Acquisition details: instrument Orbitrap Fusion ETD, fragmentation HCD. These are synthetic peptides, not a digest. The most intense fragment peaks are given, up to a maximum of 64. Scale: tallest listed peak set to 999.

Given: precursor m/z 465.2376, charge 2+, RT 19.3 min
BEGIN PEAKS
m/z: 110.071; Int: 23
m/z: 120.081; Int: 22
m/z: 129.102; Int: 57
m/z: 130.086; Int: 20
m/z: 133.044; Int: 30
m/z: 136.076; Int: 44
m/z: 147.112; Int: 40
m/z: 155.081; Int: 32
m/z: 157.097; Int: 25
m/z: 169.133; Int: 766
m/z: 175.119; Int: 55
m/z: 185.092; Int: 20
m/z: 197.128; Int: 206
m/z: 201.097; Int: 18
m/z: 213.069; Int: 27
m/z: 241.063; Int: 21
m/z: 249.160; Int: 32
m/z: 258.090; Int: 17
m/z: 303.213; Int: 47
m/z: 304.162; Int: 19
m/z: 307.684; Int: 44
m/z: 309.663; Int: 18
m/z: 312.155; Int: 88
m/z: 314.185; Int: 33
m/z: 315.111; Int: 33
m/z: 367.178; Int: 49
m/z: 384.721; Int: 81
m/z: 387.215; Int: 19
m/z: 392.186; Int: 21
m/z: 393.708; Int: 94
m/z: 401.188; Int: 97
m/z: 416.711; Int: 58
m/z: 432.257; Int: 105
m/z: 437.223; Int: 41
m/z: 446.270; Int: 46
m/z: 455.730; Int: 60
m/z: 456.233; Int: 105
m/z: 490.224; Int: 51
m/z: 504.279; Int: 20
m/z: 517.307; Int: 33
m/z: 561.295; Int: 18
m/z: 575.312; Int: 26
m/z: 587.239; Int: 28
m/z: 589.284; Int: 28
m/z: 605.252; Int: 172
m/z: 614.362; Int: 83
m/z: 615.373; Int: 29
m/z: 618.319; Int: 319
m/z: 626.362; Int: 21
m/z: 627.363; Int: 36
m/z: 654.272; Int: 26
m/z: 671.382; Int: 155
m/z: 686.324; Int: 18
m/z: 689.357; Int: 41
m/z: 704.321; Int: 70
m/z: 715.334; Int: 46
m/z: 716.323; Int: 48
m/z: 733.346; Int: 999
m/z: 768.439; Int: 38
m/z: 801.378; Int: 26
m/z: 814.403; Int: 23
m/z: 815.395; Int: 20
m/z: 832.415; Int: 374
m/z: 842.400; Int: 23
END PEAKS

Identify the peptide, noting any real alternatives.
PVDGEERK
Match probability: 99%
Also possible: none

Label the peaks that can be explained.
y6+ at 733.346, a2+ at 169.133, y7+ at 832.415, y5+ at 618.319, b2+ at 197.128, p-H2O++ at 456.233, y3+ at 432.257, b3+ at 312.155, y7++ at 416.711, y1-H2O+ at 129.102, y6++ at 367.178, y6-NH3+ at 716.323, y2+ at 303.213, y6-H2O+ at 715.334, y1+ at 147.112, y7-H2O+ at 814.403, b7++ at 392.186, y7-NH3+ at 815.395, y1-NH3+ at 130.086, y5++ at 309.663, y4+ at 561.295

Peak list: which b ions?
b2, b3 and b7.

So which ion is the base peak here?
The identity of the m/z 733.346 peak is y6+: the last 6 residues (DGEERK), charge 1+.